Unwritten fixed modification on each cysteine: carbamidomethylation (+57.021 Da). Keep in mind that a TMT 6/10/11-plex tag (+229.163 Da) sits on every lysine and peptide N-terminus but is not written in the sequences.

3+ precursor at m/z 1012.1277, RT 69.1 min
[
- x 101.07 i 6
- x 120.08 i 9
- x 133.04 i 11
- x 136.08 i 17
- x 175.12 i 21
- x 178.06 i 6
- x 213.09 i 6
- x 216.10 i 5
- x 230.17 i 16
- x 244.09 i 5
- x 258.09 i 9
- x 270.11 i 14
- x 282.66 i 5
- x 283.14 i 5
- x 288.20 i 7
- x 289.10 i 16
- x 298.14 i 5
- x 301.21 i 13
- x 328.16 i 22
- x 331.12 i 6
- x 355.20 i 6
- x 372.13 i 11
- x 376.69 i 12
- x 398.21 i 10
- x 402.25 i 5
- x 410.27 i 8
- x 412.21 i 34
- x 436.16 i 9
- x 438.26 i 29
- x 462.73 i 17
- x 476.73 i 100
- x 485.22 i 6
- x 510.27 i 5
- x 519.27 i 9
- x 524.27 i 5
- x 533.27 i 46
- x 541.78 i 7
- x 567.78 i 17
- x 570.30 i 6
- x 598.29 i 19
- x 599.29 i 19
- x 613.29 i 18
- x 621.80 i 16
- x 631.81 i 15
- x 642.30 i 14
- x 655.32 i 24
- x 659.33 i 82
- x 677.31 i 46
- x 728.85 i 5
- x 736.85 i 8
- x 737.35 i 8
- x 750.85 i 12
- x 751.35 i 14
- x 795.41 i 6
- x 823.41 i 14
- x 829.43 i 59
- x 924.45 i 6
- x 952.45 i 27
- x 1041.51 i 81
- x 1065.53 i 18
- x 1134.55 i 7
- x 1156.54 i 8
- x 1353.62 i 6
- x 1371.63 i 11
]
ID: AHCGPAELCQFYSQDPDGLPCNLR
How sure: secure
Monoisotopic mass: 3033.3734 Da
Error: -4.0 ppm
Cleavages seen: 19 of 23
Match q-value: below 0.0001
Stretches of unproven order: S13-Q14, P16-D17, G18-L19, P20-C21
Explained peaks: 101.07 is immonium Q, 120.08 is immonium F, 133.04 is immonium C(cam), 136.08 is immonium Y, 175.12 is y1, 213.09 is internal-DP, 216.10 is internal-SQ, 230.17 is intact tag, 244.09 is internal-QD, 258.09 is internal-PC, 270.11 is internal-PDG, 288.20 is y2, 289.10 is internal-CQ, 298.14 is internal-PAE, 301.21 is b1, 328.16 is b4++, 331.12 is internal-SQD, 372.13 is internal-PCN, 376.69 is b5++, 402.25 is y3, 410.27 is a2, 412.21 is b6++, 436.16 is internal-CQF, 438.26 is b2, 476.73 is b7++, 485.22 is internal-LPCN, 524.27 is b8-H2O++, 533.27 is b8++, 570.30 is a3, 598.29 is b3, 613.29 is b9++, 642.30 is y5-NH3, 655.32 is b4, 659.33 is y5, 677.31 is b10++, 750.85 is b11++, 751.35 is b11++ isotope, 795.41 is a6, 823.41 is b6, 829.43 is y7, 924.45 is a7, 952.45 is b7, 1041.51 is y9, 1065.53 is b8, 1156.54 is y10, 1353.62 is b10, 1371.63 is y12

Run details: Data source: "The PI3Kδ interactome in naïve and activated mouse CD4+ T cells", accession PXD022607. organism=Mus musculus. Sample details: material: CD4+ T cell blasts; extract: streptavidin affinity purification; mixed: p110δ-AviTag vs control pull-down, unstimulated vs TCR-stimulated. The digest was prepared with trypsin. MS instrument: Q Exactive Plus | fragmentation: HCD.